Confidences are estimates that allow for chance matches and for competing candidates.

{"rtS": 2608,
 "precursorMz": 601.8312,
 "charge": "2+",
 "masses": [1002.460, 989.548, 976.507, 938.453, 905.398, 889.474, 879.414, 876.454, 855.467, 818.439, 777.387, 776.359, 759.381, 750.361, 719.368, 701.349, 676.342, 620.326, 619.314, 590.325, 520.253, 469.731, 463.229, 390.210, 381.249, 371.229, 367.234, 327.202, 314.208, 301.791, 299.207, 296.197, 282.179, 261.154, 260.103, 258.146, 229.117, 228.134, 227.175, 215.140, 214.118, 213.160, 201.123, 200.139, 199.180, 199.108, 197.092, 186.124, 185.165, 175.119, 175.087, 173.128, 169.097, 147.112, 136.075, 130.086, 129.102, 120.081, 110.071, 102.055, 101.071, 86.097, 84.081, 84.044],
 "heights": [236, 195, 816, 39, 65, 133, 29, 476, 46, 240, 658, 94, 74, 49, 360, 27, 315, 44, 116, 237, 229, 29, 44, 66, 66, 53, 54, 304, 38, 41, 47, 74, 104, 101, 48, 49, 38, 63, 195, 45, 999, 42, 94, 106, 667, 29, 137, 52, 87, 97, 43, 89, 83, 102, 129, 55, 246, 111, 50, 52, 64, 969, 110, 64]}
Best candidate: VNIVTGVGW(ox)NK
Probability correct: 90%
Modified residues: oxidation on W9 | Molecular formula: C54H87N15O16 | Monoisotopic mass: 1201.6455 Da | Error: +1.9 ppm | Share of listed intensity explained: 57% | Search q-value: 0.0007 | From protein: Beta-glucosidase cel3A (SMACR_05638, A0A8S8ZIP8) | Precursor neutral mass: 1201.648 Da | Order taken from the database: V1-N2
Peaks accounted for: immonium K-NH3 84.081, immonium L/I 86.097, y1-H2O 129.102, y1-NH3 130.086, y1 147.112, int VT-CO 173.128, int IV-CO 185.165, a2 186.124, b2-NH3 197.092, int NI-CO 200.139, int VT 201.123, int IV 213.160, b2 214.118, int NI 228.134, int VTG 258.146, int GW(ox) 260.103, y2 261.154, int IVT-H2O 296.197, a3 299.207, int IVT 314.208, b3 327.202, int IVTG 371.229, y3 463.229, y4 520.253, y5 619.314, y6 676.342, y7-H2O 759.381, y7 777.387, y8 876.454, y9 989.548

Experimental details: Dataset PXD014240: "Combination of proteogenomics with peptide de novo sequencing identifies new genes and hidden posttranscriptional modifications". In terms of species, the sample is from Sordaria macrospora. The sample: strain: R19027 (wild type); genotype: wild type; genome: PRJNA391581; material: mycelium; time: 7 days; medium: BMM liquid medium; method: trypsin digestion, pH 8. enzyme=trypsin.